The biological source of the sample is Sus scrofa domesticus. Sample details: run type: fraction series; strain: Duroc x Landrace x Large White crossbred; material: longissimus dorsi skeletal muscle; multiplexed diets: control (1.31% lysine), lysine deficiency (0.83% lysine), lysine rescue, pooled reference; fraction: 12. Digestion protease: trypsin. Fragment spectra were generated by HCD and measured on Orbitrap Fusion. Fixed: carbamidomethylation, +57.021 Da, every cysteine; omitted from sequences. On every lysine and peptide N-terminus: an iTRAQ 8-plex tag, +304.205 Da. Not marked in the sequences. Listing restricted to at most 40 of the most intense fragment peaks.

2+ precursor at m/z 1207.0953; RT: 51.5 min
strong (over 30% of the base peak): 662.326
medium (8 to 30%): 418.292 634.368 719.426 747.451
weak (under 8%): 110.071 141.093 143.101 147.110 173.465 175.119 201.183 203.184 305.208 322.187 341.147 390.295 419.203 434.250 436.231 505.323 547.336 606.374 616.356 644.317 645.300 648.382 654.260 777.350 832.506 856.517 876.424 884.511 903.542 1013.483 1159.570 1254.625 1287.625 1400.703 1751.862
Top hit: LSELHCDQLHVDPENFR - 99%
Mass error: -1.6 ppm
Backbone bonds with an ion: 14 of 16
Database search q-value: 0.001
Observed mass: 2412.176 Da
Order taken from the database: C6-D7, P13-E14
Fragment assignments: 175.119 -> y1, 322.187 -> y2, 436.231 -> y3, 662.326 -> y5, 777.350 -> y6, 876.424 -> y7, 1013.483 -> y8, 1254.625 -> y10, 418.292 -> b1, 505.323 -> b2, 634.368 -> b3, 747.451 -> b4, 884.511 -> b5, 1159.570 -> b7, 1287.625 -> b8, 644.317 -> b8++, 1400.703 -> b9, 1751.862 -> b12, 419.203 -> y3-NH3, 645.300 -> y5-NH3, 616.356 -> b3-H2O, 390.295 -> a1, 606.374 -> a3, 856.517 -> a5, 341.147 -> internal-PEN, 110.071 -> imm. H